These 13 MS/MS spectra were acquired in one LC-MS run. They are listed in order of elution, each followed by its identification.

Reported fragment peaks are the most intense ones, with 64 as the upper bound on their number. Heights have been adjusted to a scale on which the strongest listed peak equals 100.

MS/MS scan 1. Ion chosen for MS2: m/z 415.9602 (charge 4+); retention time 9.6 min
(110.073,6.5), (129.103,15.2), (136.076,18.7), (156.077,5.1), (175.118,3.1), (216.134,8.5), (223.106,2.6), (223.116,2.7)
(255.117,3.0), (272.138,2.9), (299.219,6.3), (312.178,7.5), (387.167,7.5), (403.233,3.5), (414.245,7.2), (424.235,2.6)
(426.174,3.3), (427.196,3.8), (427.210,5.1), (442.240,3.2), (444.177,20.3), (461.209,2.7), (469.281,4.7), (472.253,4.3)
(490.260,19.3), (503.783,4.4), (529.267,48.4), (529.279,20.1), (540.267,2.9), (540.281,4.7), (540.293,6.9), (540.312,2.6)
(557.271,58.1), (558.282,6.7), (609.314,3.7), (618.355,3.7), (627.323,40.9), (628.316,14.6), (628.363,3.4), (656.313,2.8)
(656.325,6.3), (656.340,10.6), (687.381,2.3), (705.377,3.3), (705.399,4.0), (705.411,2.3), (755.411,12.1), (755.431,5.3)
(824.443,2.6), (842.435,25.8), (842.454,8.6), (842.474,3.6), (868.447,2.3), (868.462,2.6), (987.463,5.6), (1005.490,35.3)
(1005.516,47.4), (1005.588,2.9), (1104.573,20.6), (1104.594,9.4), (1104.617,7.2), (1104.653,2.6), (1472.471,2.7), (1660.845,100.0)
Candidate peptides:
1. DDRGIVYSKSLDRH (very high)
Chemical formula: C70H113N23O24
Precursor error: -12.7 ppm
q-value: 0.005
Fragment annotation: {"y1+": 156.077, "y2+": 312.178, "y3+": 427.210, "y4+": 540.293, "y5+": 627.323, "y6+": 755.411, "y7+": 842.454, "y8+": 1005.516, "y9+": 1104.573, "b3+": 387.167, "b4+": 444.177, "b5+": 557.271, "b6+": 656.340, "y7-H2O+": 824.443, "b4-H2O+": 426.174, "a5+": 529.279, "precursor+": 1660.845, "internal SK": 216.134, "internal DR": 272.138, "internal DRGI": 442.240, "internal SLDR": 472.253, "immonium H": 110.073, "immonium Y": 136.076, "b5+ isotope": 558.282, "y5+ isotope": 628.316}

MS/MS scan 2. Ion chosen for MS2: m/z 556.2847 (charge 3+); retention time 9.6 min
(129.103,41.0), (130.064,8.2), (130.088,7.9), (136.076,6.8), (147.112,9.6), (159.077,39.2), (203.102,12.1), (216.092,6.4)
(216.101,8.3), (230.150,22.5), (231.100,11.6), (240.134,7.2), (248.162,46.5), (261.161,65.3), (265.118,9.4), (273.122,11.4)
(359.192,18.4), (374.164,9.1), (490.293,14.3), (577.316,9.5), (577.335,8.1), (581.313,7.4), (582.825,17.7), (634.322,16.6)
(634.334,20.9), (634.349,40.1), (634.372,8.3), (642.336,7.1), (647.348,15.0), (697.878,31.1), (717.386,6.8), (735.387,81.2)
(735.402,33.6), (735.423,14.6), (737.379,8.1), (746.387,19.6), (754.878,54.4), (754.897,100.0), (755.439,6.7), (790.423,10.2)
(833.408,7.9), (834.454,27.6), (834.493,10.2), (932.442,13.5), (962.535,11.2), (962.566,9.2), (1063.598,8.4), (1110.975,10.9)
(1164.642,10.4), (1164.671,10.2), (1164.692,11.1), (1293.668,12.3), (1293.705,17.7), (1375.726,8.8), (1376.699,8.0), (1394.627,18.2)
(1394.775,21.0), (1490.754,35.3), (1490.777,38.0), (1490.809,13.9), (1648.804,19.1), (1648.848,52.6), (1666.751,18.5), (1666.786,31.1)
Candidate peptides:
1. SANTETTKVTGSLETK (very high)
Chemical formula: C68H119N19O29
Precursor error: -5.9 ppm
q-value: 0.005
Fragment annotation: {"y1+": 147.112, "y2+": 248.162, "y4+": 490.293, "y5+": 577.316, "y6+": 634.334, "y7+": 735.387, "y8+": 834.454, "y9+": 962.566, "y10+": 1063.598, "y11+": 1164.642, "y11++": 582.825, "y12+": 1293.705, "y12++": 647.348, "y13+": 1394.775, "y13++": 697.878, "y14++": 754.897, "y15++": 790.423, "b2+": 159.077, "b3+": 273.122, "b4+": 374.164, "b8+": 833.408, "b9+": 932.442, "y1-H2O+": 129.103, "y1-NH3+": 130.088, "y2-H2O+": 230.150, "y3-H2O+": 359.192, "y7-H2O+": 717.386, "y13-H2O+": 1376.699, "y14-H2O+": 1490.777, "y14-NH3++": 746.387, "internal TT": 203.102, "internal NT": 216.101, "internal TE": 231.100}

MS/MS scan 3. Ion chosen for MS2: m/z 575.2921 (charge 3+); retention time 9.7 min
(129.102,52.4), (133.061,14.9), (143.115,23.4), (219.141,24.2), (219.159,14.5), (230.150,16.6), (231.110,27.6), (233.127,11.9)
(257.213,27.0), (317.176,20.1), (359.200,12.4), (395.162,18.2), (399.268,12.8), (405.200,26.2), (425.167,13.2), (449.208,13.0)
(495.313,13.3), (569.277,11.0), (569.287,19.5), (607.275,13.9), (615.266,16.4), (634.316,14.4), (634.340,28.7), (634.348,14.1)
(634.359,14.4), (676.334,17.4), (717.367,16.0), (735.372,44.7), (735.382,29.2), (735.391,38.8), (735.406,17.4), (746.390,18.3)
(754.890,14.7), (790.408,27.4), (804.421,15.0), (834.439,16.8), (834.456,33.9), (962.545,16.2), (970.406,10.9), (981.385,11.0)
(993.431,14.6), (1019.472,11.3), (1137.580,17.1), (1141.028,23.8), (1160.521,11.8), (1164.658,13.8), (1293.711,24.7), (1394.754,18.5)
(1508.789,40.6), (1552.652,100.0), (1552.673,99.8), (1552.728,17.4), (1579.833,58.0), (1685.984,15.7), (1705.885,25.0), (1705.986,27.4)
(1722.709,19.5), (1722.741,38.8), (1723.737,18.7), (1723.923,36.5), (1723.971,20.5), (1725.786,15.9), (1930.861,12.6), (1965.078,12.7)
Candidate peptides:
1. GSANTETTKVTGSLETK (very high)
Chemical formula: C70H122N20O30
Precursor error: -5.3 ppm
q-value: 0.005
Fragment annotation: {"y6+": 634.340, "y7+": 735.391, "y8+": 834.456, "y9+": 962.545, "y11+": 1164.658, "y12+": 1293.711, "y13+": 1394.754, "y14+": 1508.789, "y14++": 754.890, "y15+": 1579.833, "y15++": 790.408, "y1-H2O+": 129.102, "y2-H2O+": 230.150, "y3-H2O+": 359.200, "y7-H2O+": 717.367, "y14-NH3++": 746.390, "precursor-H2O+++": 569.287}

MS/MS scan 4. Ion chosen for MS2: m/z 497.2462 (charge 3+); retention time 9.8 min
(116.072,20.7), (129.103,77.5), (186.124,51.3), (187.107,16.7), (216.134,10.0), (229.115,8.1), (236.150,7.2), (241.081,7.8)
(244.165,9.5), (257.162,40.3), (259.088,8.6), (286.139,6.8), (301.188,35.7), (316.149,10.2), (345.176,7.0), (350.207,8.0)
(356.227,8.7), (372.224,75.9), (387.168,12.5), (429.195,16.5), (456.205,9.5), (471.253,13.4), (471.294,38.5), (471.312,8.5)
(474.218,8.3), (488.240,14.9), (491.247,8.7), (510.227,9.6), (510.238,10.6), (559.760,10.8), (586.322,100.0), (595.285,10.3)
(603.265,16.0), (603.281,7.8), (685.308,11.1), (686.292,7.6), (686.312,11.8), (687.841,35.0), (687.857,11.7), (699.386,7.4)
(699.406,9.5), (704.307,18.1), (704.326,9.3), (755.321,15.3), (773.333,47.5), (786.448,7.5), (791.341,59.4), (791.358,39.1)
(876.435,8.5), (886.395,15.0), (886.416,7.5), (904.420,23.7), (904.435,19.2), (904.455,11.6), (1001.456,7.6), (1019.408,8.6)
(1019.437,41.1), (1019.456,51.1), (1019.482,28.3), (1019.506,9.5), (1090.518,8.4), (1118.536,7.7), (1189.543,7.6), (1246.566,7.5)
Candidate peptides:
1. SKEEETSIDVAGKP (very high)
Chemical formula: C62H104N16O26
Precursor error: -9.4 ppm
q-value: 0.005
Fragment annotation: {"y1+": 116.072, "y2+": 244.165, "y3+": 301.188, "y4+": 372.224, "y5+": 471.294, "y5++": 236.150, "y6+": 586.322, "y7+": 699.406, "y7++": 350.207, "y8+": 786.448, "b2+": 216.134, "b3+": 345.176, "b4+": 474.218, "b5+": 603.265, "b6+": 704.307, "b7+": 791.341, "b8+": 904.420, "b9+": 1019.456, "b9++": 510.227, "b10+": 1118.536, "b10++": 559.760, "b11+": 1189.543, "b11++": 595.285, "b12+": 1246.566, "b13++": 687.841, "b4-H2O+": 456.205, "b6-H2O+": 686.292, "b7-H2O+": 773.333, "b7-H2O++": 387.168, "b8-H2O+": 886.416, "b9-H2O+": 1001.456, "a8+": 876.435, "a10+": 1090.518, "precursor-H2O+++": 491.247, "internal GK": 186.124, "internal ID": 229.115, "internal EE-H2O": 241.081, "internal AGK": 257.162, "internal EE": 259.088, "internal DVA": 286.139, "internal SID": 316.149, "internal VAGK": 356.227}

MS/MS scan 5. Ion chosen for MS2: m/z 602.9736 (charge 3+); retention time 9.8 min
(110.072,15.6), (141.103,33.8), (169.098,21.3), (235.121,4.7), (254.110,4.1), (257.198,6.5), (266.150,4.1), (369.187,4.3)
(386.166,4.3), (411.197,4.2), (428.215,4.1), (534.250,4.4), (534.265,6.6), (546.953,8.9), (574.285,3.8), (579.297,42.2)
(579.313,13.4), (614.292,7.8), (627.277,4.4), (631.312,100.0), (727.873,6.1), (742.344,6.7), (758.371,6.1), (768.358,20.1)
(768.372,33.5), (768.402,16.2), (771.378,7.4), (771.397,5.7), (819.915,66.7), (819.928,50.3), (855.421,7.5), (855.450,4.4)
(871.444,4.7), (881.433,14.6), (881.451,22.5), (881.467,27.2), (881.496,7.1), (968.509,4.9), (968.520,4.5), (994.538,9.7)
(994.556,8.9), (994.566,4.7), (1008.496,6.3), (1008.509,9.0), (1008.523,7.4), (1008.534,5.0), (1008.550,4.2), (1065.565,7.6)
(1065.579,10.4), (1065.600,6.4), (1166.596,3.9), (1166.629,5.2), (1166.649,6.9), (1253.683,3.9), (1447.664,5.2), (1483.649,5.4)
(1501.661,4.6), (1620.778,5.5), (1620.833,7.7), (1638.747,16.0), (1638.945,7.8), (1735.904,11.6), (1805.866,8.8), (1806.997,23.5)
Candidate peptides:
1. APPSSNSTAILHPSSRQG (very high)
Chemical formula: C75H123N25O27
Precursor error: -1.7 ppm
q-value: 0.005
Fragment annotation: {"y5+": 534.265, "y6+": 631.312, "y7+": 768.372, "y8+": 881.451, "y9+": 994.538, "y10+": 1065.579, "y11+": 1166.629, "y12+": 1253.683, "y14++": 727.873, "y15++": 771.378, "y16++": 819.915, "y16+++": 546.953, "y17+": 1735.904, "y17+++": 579.297, "b2+": 169.098, "b3+": 266.150, "b8+": 742.344, "y6-NH3+": 614.292, "y16-H2O+": 1620.833, "a2+": 141.103, "internal HP": 235.121, "internal PSSN": 386.166, "immonium H": 110.072}

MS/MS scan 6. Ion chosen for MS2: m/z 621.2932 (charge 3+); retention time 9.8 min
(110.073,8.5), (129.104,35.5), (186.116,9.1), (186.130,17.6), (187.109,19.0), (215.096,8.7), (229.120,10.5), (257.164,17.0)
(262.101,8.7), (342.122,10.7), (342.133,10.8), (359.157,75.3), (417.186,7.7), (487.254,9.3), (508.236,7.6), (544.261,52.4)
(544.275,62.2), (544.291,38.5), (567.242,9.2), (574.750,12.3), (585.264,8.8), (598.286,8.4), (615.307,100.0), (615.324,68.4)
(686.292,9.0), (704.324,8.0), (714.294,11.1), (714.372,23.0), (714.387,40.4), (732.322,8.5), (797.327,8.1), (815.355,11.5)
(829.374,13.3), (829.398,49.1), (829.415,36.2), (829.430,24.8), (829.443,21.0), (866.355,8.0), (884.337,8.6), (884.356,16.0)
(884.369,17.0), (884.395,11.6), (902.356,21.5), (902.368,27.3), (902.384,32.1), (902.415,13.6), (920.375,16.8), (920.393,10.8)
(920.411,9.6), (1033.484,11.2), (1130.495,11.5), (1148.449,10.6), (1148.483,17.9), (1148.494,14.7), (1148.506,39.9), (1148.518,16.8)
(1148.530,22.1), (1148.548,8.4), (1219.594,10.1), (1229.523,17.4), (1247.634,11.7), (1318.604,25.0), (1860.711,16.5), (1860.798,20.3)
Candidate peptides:
1. ESKEEETSIDVAGKPNE (very high)
Chemical formula: C76H124N20O34
Precursor error: -0.6 ppm
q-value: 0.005
Fragment annotation: {"y2+": 262.101, "y3+": 359.157, "y4+": 487.254, "y5+": 544.275, "y6+": 615.307, "y7+": 714.372, "y8+": 829.398, "b6+": 732.322, "b7++": 417.186, "b8+": 920.393, "b9+": 1033.484, "b10+": 1148.494, "b10++": 574.750, "b12+": 1318.604, "y3-NH3+": 342.133, "y6-NH3+": 598.286, "y13-NH3++": 686.292, "b5-H2O+": 585.264, "b6-H2O+": 714.294, "b7-H2O+": 815.355, "b8-H2O+": 902.368, "b9-H2O++": 508.236, "b10-H2O+": 1130.495, "b11-H2O+": 1229.523, "internal ID": 229.120, "internal AGK": 257.164}

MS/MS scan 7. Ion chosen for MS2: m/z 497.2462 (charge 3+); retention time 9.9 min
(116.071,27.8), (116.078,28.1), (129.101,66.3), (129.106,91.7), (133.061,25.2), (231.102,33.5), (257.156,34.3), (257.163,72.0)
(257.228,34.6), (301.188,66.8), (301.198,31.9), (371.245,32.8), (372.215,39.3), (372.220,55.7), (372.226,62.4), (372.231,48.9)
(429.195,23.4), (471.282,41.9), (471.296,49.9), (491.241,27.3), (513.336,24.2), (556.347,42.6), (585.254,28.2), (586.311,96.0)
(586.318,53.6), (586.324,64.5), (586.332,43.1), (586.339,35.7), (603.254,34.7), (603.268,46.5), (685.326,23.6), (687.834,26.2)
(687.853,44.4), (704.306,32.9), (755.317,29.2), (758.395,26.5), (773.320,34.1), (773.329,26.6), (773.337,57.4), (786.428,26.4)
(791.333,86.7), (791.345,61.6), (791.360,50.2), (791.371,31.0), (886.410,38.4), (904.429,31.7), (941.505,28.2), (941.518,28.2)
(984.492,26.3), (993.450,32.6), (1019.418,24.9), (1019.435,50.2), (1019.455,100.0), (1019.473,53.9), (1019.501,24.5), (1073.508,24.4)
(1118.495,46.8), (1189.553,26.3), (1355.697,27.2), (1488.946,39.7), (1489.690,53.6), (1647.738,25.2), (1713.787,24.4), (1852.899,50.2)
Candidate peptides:
1. SKEEETSIDVAGKP (very high)
Chemical formula: C62H104N16O26
Precursor error: -9.4 ppm
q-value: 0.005
Fragment annotation: {"y1+": 116.071, "y3+": 301.188, "y4+": 372.226, "y5+": 471.296, "y6+": 586.318, "y8+": 786.428, "b5+": 603.268, "b6+": 704.306, "b7+": 791.345, "b8+": 904.429, "b9+": 1019.455, "b10+": 1118.495, "b11+": 1189.553, "b13++": 687.834, "b5-H2O+": 585.254, "b7-H2O+": 773.329, "b8-H2O+": 886.410, "precursor-H2O+++": 491.241, "internal AGK": 257.163}

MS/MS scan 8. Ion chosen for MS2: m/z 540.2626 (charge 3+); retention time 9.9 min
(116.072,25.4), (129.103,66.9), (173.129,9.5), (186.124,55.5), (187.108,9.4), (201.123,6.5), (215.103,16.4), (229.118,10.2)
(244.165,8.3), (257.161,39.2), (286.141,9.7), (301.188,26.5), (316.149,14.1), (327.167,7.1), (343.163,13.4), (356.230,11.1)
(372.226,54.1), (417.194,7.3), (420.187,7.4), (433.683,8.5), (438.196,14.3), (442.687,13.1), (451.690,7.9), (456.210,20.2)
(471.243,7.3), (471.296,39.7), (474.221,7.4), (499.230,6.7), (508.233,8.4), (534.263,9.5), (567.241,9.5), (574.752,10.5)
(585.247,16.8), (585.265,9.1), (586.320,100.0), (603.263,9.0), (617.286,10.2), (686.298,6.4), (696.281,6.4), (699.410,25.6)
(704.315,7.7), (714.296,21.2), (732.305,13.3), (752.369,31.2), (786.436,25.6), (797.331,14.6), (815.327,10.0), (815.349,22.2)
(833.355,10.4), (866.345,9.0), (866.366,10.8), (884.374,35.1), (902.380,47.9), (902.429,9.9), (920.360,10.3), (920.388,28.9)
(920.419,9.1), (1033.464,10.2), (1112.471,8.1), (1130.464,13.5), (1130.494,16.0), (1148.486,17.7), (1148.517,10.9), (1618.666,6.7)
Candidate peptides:
1. ESKEEETSIDVAGKP (very high)
Chemical formula: C67H111N17O29
Precursor error: -4.6 ppm
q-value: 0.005
Fragment annotation: {"y1+": 116.072, "y2+": 244.165, "y3+": 301.188, "y4+": 372.226, "y5+": 471.296, "y6+": 586.320, "y7+": 699.410, "y8+": 786.436, "b4+": 474.221, "b5+": 603.263, "b6+": 732.305, "b7+": 833.355, "b8+": 920.388, "b9+": 1033.464, "b10+": 1148.486, "b10++": 574.752, "b14++": 752.369, "b3-H2O+": 327.167, "b4-H2O+": 456.210, "b5-H2O+": 585.247, "b6-H2O+": 714.296, "b7-H2O+": 815.349, "b8-H2O+": 902.380, "b8-H2O++": 451.690, "b9-H2O++": 508.233, "b10-H2O+": 1130.494, "a6+": 704.315, "precursor-H2O+++": 534.263, "internal SI-CO": 173.129, "internal GK": 186.124, "internal DV-CO": 187.108, "internal SI": 201.123, "internal DV": 215.103, "internal ID": 229.118, "internal AGK": 257.161, "internal DVA": 286.141, "internal SID": 316.149, "internal DVAG": 343.163, "internal VAGK": 356.230, "internal TSID": 417.194}

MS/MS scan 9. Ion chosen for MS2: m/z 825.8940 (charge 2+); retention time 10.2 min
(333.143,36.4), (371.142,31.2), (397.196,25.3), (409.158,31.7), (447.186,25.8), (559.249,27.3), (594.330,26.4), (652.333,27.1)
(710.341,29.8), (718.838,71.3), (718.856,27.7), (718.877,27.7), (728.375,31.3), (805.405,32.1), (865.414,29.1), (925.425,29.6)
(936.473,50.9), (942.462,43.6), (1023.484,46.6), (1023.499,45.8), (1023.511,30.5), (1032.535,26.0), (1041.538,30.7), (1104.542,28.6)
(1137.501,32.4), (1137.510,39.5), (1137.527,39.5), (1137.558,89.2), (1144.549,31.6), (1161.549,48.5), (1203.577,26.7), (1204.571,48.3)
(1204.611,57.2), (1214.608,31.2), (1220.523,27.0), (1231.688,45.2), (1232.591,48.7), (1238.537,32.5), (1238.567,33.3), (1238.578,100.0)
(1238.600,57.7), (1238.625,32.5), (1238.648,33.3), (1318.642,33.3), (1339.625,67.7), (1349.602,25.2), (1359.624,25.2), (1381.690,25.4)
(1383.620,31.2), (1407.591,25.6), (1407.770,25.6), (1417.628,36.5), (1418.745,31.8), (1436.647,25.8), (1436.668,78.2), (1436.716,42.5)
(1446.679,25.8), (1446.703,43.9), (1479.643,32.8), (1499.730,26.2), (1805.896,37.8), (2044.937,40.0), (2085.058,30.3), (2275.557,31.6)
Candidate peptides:
1. VDPTTNSARVYNGAAD (very high)
Chemical formula: C68H107N21O27
Precursor error: +5.4 ppm
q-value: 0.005
Fragment annotation: {"y4+": 333.143, "y5+": 447.186, "y8+": 865.414, "y9+": 936.473, "y10+": 1023.484, "y11+": 1137.527, "y12+": 1238.578, "y13+": 1339.625, "y14+": 1436.668, "y14++": 718.838, "b9+": 942.462, "b10+": 1041.538, "b11+": 1204.611, "b12+": 1318.642, "b14+": 1446.703, "y14-NH3++": 710.341, "b9-NH3+": 925.425, "b10-H2O+": 1023.511, "b15-H2O+": 1499.730}

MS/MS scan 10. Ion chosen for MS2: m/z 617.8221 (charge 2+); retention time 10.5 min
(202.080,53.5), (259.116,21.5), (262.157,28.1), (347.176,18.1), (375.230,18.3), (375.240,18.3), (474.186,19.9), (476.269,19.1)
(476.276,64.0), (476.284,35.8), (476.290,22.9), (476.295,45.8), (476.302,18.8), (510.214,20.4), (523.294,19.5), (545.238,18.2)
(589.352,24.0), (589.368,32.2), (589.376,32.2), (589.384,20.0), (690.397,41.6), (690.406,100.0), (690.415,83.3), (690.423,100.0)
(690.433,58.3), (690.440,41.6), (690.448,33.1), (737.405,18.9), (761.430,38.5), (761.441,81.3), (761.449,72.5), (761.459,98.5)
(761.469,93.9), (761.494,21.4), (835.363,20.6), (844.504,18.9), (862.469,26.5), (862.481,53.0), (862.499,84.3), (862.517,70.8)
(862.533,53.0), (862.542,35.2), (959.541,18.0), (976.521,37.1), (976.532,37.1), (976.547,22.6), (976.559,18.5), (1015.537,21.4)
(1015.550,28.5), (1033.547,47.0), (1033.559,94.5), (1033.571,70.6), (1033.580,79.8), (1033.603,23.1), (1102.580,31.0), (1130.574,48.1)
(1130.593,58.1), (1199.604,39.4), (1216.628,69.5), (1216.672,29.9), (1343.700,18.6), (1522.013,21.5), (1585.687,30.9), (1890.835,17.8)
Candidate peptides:
1. NSGNTATLTISR (very high)
Chemical formula: C49H87N17O20
Precursor error: -1.4 ppm
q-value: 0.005
Fragment annotation: {"y2+": 262.157, "y3+": 375.240, "y4+": 476.284, "y5+": 589.368, "y6+": 690.415, "y7+": 761.449, "y8+": 862.499, "y9+": 976.547, "y10+": 1033.559, "b2+": 202.080, "b5+": 474.186, "b6+": 545.238, "y8-H2O+": 844.504, "y9-NH3+": 959.541, "y10-H2O+": 1015.550, "y11-H2O+": 1102.580}

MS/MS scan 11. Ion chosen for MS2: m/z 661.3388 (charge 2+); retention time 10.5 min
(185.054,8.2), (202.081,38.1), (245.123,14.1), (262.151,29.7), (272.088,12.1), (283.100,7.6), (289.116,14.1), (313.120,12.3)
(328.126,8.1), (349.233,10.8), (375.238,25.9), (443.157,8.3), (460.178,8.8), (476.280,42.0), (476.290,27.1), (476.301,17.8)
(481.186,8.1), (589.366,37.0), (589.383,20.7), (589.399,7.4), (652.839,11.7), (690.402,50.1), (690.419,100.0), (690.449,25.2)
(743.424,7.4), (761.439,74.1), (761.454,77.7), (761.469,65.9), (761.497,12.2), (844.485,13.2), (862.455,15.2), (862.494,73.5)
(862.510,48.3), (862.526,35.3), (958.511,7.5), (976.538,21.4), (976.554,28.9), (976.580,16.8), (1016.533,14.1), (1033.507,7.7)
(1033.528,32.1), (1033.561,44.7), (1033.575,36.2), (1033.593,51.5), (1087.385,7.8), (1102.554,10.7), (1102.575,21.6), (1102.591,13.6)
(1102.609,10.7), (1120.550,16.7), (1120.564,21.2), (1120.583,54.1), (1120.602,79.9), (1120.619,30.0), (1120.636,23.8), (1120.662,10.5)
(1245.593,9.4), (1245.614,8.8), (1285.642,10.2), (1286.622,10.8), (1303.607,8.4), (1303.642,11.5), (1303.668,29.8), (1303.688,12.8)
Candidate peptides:
1. SNSGNTATLTISR (very high)
Chemical formula: C52H92N18O22
Precursor error: -0.2 ppm
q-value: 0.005
Fragment annotation: {"y2+": 262.151, "y3+": 375.238, "y4+": 476.280, "y5+": 589.366, "y6+": 690.419, "y7+": 761.454, "y8+": 862.494, "y9+": 976.538, "y10+": 1033.561, "y11+": 1120.602, "b2+": 202.081, "b3+": 289.116, "b5+": 460.178, "y2-NH3+": 245.123, "y7-H2O+": 743.424, "y8-H2O+": 844.485, "y9-H2O+": 958.511, "y10-NH3+": 1016.533, "y11-H2O+": 1102.591, "b2-NH3+": 185.054, "b3-NH3+": 272.088, "b4-H2O+": 328.126, "b5-NH3+": 443.157, "precursor-NH3++": 652.839}

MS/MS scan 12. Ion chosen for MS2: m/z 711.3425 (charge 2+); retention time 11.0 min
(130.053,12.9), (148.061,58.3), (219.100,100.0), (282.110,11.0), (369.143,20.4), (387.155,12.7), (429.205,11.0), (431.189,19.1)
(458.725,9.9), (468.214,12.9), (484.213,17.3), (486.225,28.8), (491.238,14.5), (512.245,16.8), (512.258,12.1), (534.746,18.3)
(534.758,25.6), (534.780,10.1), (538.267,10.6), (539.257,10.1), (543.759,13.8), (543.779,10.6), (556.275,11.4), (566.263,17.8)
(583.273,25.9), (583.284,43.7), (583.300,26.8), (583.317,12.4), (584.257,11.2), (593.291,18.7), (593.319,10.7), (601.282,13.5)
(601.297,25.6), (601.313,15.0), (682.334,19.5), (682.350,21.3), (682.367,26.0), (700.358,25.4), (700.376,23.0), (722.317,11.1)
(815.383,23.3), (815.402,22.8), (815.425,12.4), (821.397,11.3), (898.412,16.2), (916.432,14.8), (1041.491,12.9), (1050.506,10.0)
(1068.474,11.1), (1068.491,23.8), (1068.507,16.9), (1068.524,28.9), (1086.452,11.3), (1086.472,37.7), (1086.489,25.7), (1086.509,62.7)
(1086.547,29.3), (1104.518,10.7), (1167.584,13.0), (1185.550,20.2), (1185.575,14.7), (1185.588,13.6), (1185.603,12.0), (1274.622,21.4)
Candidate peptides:
1. VGGTNTAVDTTSVAE (very high)
Chemical formula: C57H96N16O26
Precursor error: +1.6 ppm
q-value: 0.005
Fragment annotation: {"y1+": 148.061, "y2+": 219.100, "y7+": 722.317, "y8+": 821.397, "b5+": 429.205, "b7+": 601.297, "b8+": 700.358, "b9+": 815.383, "b10+": 916.432, "b12+": 1104.518, "b14+": 1274.622, "y1-H2O+": 130.053, "b6-H2O+": 512.245, "b7-H2O+": 583.284, "b7-NH3+": 584.257, "b8-H2O+": 682.350, "b10-H2O+": 898.412, "b12-H2O+": 1086.509, "b13-H2O+": 1185.575}

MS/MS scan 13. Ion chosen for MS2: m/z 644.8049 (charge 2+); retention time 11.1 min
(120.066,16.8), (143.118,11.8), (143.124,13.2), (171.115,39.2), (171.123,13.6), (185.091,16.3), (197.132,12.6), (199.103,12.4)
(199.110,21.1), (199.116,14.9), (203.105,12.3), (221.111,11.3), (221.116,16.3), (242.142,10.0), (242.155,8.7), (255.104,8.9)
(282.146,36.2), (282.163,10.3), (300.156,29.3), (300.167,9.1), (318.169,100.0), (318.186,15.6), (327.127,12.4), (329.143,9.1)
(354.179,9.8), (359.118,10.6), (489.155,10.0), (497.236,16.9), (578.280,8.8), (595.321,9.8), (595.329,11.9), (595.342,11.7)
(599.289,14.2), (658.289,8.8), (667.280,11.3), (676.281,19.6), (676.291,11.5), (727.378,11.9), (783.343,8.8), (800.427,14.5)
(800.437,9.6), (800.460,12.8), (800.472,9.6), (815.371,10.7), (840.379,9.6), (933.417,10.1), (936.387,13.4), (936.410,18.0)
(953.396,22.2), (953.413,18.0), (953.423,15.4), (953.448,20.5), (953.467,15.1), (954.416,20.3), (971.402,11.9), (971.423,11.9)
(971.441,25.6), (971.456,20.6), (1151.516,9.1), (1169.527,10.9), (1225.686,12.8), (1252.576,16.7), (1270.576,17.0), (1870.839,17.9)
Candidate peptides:
1. GLANGTVNDEPTT (very high)
Chemical formula: C52H85N15O23
Precursor error: +0.8 ppm
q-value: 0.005
Fragment annotation: {"y1+": 120.066, "y2+": 221.111, "y3+": 318.169, "y6+": 676.281, "y9+": 933.417, "b2+": 171.115, "b3+": 242.155, "b8+": 727.378, "b10+": 971.441, "b12+": 1169.527, "y2-H2O+": 203.105, "y3-H2O+": 300.156, "y6-H2O+": 658.289, "b6-NH3+": 497.236, "b7-H2O+": 595.321, "b10-H2O+": 953.423, "b10-NH3+": 954.416, "b12-H2O+": 1151.516, "a2+": 143.118, "internal VND": 329.143, "internal NDE": 359.118}

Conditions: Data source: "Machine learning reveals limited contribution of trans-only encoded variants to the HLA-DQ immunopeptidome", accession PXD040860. The sample under study is from Homo sapiens. Sample conditions: run type: fraction series; strain: IHW09060; material: HLA-homozygous B lymphoblastoid cells; medium: RPMI with 15% fetal bovine serum and sodium pyruvate; extract: HLA-DQ-bound peptides (SPVL3 antibody affinity eluate); fraction: RP-HPLC fraction 16. These are peptides measured without any protease digest. Acquired on TripleTOF 5600.